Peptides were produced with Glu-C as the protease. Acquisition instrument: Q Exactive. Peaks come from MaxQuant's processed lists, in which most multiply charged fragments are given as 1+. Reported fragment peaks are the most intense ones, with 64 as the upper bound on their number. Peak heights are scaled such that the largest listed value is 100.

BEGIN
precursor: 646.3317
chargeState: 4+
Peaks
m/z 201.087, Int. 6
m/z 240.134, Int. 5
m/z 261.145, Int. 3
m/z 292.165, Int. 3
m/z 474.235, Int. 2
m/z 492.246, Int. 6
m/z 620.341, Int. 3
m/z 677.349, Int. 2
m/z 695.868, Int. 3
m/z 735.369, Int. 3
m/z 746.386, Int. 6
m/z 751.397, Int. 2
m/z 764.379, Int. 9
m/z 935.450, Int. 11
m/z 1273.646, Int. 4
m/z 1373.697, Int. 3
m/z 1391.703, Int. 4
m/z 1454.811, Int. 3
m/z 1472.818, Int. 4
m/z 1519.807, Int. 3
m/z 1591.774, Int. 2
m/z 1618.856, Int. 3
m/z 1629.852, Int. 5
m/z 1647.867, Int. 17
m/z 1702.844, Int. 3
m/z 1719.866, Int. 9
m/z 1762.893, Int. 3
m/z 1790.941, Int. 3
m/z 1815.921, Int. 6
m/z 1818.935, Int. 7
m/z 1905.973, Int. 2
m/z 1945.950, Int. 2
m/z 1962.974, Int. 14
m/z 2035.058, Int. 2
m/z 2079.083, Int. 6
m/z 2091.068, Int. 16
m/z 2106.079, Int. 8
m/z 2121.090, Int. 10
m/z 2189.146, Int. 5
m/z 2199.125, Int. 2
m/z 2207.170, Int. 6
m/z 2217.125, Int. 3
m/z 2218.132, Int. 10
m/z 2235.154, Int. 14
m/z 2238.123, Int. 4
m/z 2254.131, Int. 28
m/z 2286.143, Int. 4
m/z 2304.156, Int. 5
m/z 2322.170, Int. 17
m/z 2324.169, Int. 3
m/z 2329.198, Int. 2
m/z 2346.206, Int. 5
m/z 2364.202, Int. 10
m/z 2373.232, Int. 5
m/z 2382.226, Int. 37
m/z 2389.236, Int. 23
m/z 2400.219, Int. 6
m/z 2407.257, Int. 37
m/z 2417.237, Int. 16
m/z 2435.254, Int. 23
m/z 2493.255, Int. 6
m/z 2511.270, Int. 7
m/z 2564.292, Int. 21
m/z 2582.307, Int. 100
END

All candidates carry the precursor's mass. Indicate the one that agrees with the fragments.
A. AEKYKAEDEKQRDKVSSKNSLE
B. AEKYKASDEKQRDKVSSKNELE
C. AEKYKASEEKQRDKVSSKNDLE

Option A. Matched b and y ions stand at 23 for A, 12 for B and 13 for C.

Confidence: 99%
Fragment assignments: 261.145 (y2), 677.349 (y6), 764.379 (y7), 695.868 (y12++), 1647.867 (y14), 1762.893 (y15), 1962.974 (y17), 2091.068 (y18), 2254.131 (y19), 2382.226 (y20), 2511.270 (y21), 201.087 (b2), 492.246 (b4), 620.341 (b5), 935.450 (b8), 1591.774 (b13), 1719.866 (b14), 1818.935 (b15), 1905.973 (b16), 2121.090 (b18), 2235.154 (b19), 2322.170 (b20), 2435.254 (b21), 1373.697 (y12-NH3), 751.397 (y13-NH3++), 1629.852 (y14-H2O), 1945.950 (y17-NH3), 2364.202 (y20-H2O), 2493.255 (y21-H2O), 474.235 (b4-H2O), 1702.844 (b14-NH3), 2217.125 (b19-H2O), 2304.156 (b20-H2O), 2417.237 (b21-H2O), 1790.941 (a15), 2407.257 (a21), 2582.307 (precursor), 292.165 (internal KY)